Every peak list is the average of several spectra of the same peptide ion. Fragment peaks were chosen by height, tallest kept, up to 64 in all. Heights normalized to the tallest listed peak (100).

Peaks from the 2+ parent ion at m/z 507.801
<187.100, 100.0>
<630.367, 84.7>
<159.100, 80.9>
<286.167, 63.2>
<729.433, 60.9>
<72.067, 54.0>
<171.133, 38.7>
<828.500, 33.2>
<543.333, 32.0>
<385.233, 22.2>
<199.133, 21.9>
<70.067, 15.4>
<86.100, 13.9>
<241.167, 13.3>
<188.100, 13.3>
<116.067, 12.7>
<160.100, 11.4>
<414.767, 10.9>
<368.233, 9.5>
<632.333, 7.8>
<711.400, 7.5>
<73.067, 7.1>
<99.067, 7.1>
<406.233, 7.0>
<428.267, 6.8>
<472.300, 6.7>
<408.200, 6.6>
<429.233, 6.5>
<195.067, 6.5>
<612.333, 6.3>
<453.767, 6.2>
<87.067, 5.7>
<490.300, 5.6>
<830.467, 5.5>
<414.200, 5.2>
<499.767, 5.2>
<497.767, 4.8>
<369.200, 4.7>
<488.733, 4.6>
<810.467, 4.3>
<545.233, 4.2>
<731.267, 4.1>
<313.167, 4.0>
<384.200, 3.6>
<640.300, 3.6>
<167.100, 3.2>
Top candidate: SVVVSGTPIR
ID confidence: firm
Could also be: nothing close
Mods: none; Chemical formula: C44H79N13O14; Calculated monoisotopic mass: 1013.5869 Da; From protein: Fumarylacetoacetase (Fah, P25093); Protein positions: 165-174; Species: Rattus norvegicus
Fragment assignments:
<187.100, 100.0> ?
<630.367, 84.7> b7+
<159.100, 80.9> ?
<286.167, 63.2> b3+
<729.433, 60.9> y7+
<72.067, 54.0> ?
<171.133, 38.7> ?
<828.500, 33.2> y8+
<543.333, 32.0> y5+
<385.233, 22.2> b4+
<199.133, 21.9> ?
<70.067, 15.4> immonium P
<86.100, 13.9> immonium L/I
<241.167, 13.3> ?
<188.100, 13.3> ?
<116.067, 12.7> ?
<160.100, 11.4> ?
<414.767, 10.9> y8++
<368.233, 9.5> y3-NH3+
<632.333, 7.8> ?
<711.400, 7.5> y7-H2O+
<73.067, 7.1> ?
<99.067, 7.1> ?
<406.233, 7.0> y8-NH3++
<428.267, 6.8> ?
<472.300, 6.7> b5+
<408.200, 6.6> ?
<429.233, 6.5> ?
<195.067, 6.5> ?
<612.333, 6.3> b7-H2O+
<453.767, 6.2> ?
<87.067, 5.7> ?
<490.300, 5.6> ?
<830.467, 5.5> ?
<414.200, 5.2> ?
<499.767, 5.2> ?
<497.767, 4.8> ?
<369.200, 4.7> ?
<488.733, 4.6> ?
<810.467, 4.3> y8-H2O+
<545.233, 4.2> ?
<731.267, 4.1> ?
<313.167, 4.0> ?
<384.200, 3.6> ?
<640.300, 3.6> ?
<167.100, 3.2> ?

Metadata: Organism of origin: Rattus norvegicus. MS/MS fragmentation: CID.